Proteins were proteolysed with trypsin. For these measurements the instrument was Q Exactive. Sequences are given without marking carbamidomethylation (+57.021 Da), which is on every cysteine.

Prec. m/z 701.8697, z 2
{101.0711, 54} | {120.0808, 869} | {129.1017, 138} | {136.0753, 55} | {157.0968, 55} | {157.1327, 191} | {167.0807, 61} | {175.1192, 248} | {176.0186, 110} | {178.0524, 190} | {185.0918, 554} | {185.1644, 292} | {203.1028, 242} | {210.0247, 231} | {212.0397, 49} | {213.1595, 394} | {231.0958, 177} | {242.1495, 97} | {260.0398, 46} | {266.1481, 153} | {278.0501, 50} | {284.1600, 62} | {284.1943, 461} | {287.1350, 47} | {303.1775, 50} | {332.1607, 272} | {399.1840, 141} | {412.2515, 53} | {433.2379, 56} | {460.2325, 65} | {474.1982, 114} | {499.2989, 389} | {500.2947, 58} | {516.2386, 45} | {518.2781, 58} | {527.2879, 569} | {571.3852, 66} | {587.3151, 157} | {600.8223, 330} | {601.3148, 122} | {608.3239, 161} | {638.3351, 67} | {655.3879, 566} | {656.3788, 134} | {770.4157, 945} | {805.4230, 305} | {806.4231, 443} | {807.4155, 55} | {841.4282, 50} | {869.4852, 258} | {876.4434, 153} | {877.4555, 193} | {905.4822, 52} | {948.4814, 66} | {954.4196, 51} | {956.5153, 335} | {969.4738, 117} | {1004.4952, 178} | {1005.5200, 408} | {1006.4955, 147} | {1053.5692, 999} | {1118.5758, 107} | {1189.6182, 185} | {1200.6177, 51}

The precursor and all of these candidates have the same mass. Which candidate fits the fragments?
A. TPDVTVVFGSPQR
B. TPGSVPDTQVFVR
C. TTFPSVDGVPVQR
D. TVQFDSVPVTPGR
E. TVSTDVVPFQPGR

Answer: C, TTFPSVDGVPVQR. b and y ions matched to peaks: 2 for A, 1 for B, 11 for C, 1 for D and 1 for E.

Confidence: 99%
Fragment matches: 1053.5692 y10, 770.4157 y7, 120.0808 immonium F, 527.2879 y10++, 655.3879 y6, 185.0918 b2-H2O, 499.2989 y4, 956.5153 y9, 600.8223 y11++, 332.1607 b3-H2O, 869.4852 y8, 175.1192 y1, 203.1028 b2, 266.1481 int PSV-H2O, 129.1017 int GV-CO, 284.1600 int PSV, 518.2781 y10-H2O++, 157.0968 int GV, 101.0711 immonium Q, 303.1775 y2